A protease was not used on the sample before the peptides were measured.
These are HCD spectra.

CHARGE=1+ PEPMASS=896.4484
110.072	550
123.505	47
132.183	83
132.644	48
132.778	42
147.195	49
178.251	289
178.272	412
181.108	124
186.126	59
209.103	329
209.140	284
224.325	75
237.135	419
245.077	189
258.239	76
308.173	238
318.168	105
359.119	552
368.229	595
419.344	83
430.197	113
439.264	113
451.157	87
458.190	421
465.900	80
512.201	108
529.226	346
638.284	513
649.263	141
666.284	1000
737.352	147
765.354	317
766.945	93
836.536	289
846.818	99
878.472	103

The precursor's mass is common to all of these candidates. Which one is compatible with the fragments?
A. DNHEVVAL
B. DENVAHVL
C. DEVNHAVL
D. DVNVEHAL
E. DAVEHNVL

Answer: B

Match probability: 0.99
What each peak is:
110.07: H immonium
181.11: internal AH-CO
209.10: internal AH
209.14: internal HV-CO
237.14: internal HV
245.08: b2
308.17: internal VAH
359.12: b3
368.23: y3
439.26: y4
458.19: b4
512.20: b5-NH3
529.23: b5
649.26: b6-NH3
666.28: b6
737.35: a7
765.35: b7